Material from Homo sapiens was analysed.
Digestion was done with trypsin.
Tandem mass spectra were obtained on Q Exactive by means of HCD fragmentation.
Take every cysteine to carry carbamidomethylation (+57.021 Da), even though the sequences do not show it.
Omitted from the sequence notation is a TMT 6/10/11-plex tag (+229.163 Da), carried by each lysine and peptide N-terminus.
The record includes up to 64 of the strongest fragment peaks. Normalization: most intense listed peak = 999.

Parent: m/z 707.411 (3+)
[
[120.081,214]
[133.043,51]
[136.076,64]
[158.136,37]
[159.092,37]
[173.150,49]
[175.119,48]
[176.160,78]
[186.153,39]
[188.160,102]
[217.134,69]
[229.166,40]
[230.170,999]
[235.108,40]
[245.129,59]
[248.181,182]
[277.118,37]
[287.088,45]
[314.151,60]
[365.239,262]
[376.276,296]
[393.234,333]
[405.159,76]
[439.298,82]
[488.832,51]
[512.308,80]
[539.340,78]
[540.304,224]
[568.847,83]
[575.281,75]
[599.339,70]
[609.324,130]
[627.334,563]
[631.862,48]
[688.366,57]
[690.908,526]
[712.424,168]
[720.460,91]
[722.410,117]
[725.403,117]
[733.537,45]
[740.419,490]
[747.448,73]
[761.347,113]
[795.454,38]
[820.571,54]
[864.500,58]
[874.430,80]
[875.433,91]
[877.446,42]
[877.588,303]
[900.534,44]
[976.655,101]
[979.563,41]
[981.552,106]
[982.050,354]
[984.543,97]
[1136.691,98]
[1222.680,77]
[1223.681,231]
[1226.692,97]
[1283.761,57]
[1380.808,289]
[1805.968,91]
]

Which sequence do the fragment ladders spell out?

The precursor is at m/z 707.411, its charge is 3+, and its neutral mass is 2119.211 Da.

From the C-terminus, the y series, with water plus one proton (19.018) as its origin:
y1 376.276: +357.258 = K(+229.16)
y2 733.537: +357.261 = K(+229.16)
y3 820.571: +87.034 = S
y4 877.588: +57.017 = G
y5 976.655: +99.067 = V
y6 1136.691: +160.036 = C(+57.02)
y7 1283.761: +147.070 = F
y8 1380.808: +97.047 = P
Spacing between the final y ion and MH+: 739.41 = a stretch of undetermined residues

The b series is read from the N-terminus and starts from a proton (1.007):
b1 393.234: +392.227 = Y with the terminal +229.16
b2 540.304: +147.070 = F
b3 627.334: +87.030 = S
b4 740.419: +113.085 = L/I
b6 984.543: +244.124 = possibly F + P, or L/I + M (order not shown)

YFSLPFCVGSKK, calculated mass 2119.211 Da, is the peptide that was matched. Telling L from I takes more than these masses.

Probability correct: 99%
Peak annotations:
376.276: y1
733.537: y2
820.571: y3
877.588: y4
439.298: y4^2
976.655: y5
488.832: y5^2
1136.691: y6
568.847: y6^2
1283.761: y7
1380.808: y8
690.908: y8^2
747.448: y9^2
864.500: y11^2
393.234: b1
540.304: b2
627.334: b3
740.419: b4
984.543: b6
609.324: b3-H2O
722.410: b4-H2O
365.239: a1
512.308: a2
599.339: a3
712.424: a4
217.134: int. PF-CO
235.108: int. FS
245.129: int. PF
405.159: int. PFC
120.081: immonium F
133.043: immonium C(cam)
136.076: immonium Y
230.170: whole tag